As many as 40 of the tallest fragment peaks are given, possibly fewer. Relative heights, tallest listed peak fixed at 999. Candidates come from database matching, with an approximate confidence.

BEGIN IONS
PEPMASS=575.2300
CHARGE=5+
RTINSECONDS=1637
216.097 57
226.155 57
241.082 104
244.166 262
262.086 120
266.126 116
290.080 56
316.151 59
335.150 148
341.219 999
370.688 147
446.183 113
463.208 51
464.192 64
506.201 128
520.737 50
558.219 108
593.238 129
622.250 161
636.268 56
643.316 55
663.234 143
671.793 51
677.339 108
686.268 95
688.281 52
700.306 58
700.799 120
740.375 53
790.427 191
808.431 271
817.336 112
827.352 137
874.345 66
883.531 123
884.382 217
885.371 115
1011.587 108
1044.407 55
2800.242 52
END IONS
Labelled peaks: 335.150 (y2 +C(cam)R) | 464.192 (y3 +E) | 593.238 (y4 +E) | 827.352 (y6 +PH) | 884.382 (y7 +G) | 1044.407 (y8 +C(cam)) | 558.219 (y9++ +A) | 622.250 (y11++ +GA) | 446.183 (b3 +RC(cam)E) | 663.234 (b5 +C(cam)G) | 874.345 (b8 +PGG) | 506.201 (b9++ +H) | 686.268 (b12++ +VTC(cam))
Top candidate: RC(cam)EC(cam)GPGGHVTC(cam)QEGAAC(cam)GPHEEC(cam)R as its M+1 isotope
Certainty: leaning, 70%
Alternative assignments: RC(cam)EC(cam)GPGGHVTC(cam)Q(deam)EGAAC(cam)GPHEEC(cam)R - doubtful, 20%
A deamidated peptide is hard to tell from a heavier isotope of the unmodified one.
Source protein: IgGFc-binding protein (FCGBP, Q9Y6R7)
Position in protein: 4816-4840

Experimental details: The sample was taken from Homo sapiens. The sample: material: colon mucosa biopsy (sigmoid); clinical group: ulcerative colitis (non-inflamed tissue); method: nanoLC C18, Q Exactive Plus, positive DDA, label-free. The protease used was trypsin. Fragmented using HCD.